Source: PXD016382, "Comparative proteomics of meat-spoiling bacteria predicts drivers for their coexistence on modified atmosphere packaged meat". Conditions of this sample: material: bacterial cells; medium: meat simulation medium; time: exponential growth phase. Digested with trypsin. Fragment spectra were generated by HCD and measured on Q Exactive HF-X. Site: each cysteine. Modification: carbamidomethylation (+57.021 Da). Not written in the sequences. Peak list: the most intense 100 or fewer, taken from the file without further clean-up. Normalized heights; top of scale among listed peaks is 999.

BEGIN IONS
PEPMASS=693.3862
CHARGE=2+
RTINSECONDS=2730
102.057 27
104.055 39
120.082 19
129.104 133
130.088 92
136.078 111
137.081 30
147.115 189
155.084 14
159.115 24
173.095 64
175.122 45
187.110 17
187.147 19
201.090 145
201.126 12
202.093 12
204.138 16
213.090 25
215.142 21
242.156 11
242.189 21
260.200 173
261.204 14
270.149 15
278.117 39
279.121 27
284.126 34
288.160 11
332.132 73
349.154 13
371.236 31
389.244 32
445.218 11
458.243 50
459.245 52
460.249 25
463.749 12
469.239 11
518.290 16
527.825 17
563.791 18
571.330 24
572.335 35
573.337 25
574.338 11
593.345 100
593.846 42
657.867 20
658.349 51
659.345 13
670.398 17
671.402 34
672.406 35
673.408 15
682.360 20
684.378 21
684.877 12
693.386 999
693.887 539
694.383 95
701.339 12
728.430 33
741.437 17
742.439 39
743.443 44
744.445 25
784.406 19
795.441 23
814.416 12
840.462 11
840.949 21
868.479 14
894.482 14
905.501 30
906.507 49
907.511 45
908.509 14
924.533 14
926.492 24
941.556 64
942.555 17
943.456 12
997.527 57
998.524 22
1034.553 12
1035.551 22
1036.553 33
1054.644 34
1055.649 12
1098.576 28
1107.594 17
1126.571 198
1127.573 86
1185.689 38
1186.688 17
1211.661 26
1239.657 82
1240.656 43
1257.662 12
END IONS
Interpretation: AEMLGRPLEELK
Confidence in the match: 99%
Could also be: n/a
Modified residues: none | Formula: C60H104N16O19S | Calculated mass: 1384.7384 Da | Precursor error: +14.0 ppm | Explained intensity: 73% | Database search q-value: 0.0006 | Peptide ends: one end was not made by the enzyme | Residues the ladder does not order: G5-R6, P7-L8
Assigned peaks: y1 (147.115), y2 (260.200), y3 (389.244), y4 (518.290), y6 (728.430), y8 (941.556), y9 (1054.644), y9²⁺ (527.825), y10 (1185.689), y10²⁺ (593.345), y11²⁺ (657.867), b2 (201.090), b3 (332.132), b4 (445.218), b6 (658.349), b8 (868.479), b9 (997.527), b10 (1126.571), b10²⁺ (563.791), b11 (1239.657), y1-H2O (129.104), y1-NH3 (130.088), y2-H2O (242.189), y3-H2O (371.236), y8-NH3 (924.533), a2 (173.095), a10 (1098.576), a11 (1211.661), prec-H2O²⁺ (684.378), prec²⁺ (693.386), int. PLEE (469.239), imm(E) (102.057), imm(M) (104.055), b2 isotope (202.093), y2 isotope (261.204), y10²⁺ isotope (593.846), prec-H2O²⁺ isotope (684.877), prec²⁺ isotope (693.887), prec²⁺ 2nd isotope (694.383), y8 isotope (942.555), b9 isotope (998.524), y9 isotope (1055.649), b10 isotope (1127.573), y10 isotope (1186.688), b11 isotope (1240.656)